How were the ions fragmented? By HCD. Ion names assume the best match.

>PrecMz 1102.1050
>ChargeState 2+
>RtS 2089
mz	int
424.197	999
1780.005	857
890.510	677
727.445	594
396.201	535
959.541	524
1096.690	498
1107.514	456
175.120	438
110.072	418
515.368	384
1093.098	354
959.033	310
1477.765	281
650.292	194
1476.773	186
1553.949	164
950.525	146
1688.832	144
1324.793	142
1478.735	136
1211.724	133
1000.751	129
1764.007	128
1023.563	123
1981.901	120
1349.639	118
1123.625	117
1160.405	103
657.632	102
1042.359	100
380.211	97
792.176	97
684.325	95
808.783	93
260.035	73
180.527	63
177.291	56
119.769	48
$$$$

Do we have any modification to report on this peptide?
No reportable modification.

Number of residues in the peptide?
19 amino acid residues.

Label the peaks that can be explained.
  424.197 b4+
  1780.005 y15+
  890.510 y15++
  727.445 y6+
  396.201 a4+
  959.541 y16++ isotope
  1096.690 y9+
  1107.514 b10+
  175.120 y1+
  110.072 imm(H)
  515.368 y4+
  1093.098 prec-H2O++
  959.033 y16++
  650.292 b6+
  950.525 y16-NH3++
  1688.832 b15+
  1324.793 y11+
  1211.724 y10+
  684.325 int PETQLD

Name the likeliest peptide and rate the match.
SAQHPETQLDLQKPDVIKR
Est. probability: 0.99
Other possibilities: none found

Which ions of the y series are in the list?
y1, y4, y6, y9, y10, y11, y15 and y16.

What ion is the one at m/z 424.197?
The ion b4+ gives the peak at m/z 424.197; it corresponds to the first 4 residues (SAQH), charge 1+.